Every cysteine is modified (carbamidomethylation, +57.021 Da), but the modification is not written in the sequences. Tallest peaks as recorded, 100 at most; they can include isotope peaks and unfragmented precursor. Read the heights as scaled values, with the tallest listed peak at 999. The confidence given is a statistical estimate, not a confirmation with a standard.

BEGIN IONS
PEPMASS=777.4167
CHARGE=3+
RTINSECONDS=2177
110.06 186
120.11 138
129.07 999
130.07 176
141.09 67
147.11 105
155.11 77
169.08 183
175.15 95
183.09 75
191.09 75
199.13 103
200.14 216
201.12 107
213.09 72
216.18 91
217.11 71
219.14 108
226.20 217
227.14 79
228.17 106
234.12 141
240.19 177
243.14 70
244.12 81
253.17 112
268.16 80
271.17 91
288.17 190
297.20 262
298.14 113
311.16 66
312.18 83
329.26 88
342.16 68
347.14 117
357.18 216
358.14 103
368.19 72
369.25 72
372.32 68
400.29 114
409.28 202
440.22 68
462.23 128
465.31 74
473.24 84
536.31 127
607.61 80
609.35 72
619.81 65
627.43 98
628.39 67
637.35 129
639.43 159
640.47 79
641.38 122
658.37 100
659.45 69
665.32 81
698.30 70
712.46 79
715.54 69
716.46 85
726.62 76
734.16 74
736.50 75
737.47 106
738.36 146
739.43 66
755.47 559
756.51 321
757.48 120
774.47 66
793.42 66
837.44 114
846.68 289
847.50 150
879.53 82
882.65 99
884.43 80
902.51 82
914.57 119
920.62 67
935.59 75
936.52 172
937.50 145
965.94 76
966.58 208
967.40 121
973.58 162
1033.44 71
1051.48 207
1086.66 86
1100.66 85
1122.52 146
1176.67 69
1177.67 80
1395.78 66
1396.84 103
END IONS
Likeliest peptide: AKAEPAAPQAPAKSQEPPVDLSK
Estimated probability: 99%
Modified residues: none; Chemical formula: C102H168N28O34; Calculated mass: 2329.2278 Da; Error: +0.2 ppm; Bond coverage: 14 of 22; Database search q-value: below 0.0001; Protein: Myosin light chain 6B (Myl6b, Q8CI43); Organism: Mus musculus
Ions assigned:
147.11 → y1
234.12 → y2
347.14 → y3
462.23 → y4
658.37 → y6
755.47 → y7
884.43 → y8
1395.78 → y13
698.30 → y13++
734.16 → y14++
846.68 → y16++
965.94 → y19++
200.14 → b2
271.17 → b3
400.29 → b4
639.43 → b7
736.50 → b8
935.59 → b10
129.07 → y1-H2O
216.18 → y2-H2O
329.26 → y3-H2O
737.47 → y7-H2O
738.36 → y7-NH3
183.09 → b2-NH3
253.17 → b3-H2O
243.14 → a3
739.43 → y7-NH3 M+1
756.51 → y7 M+1

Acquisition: Sample species: Mus musculus. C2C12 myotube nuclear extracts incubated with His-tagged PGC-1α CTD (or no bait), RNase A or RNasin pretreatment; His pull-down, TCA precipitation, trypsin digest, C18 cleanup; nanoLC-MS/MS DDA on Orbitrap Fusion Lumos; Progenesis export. Proteins were proteolysed with trypsin. The fragment scans are low resolution (about ±0.5 m/z).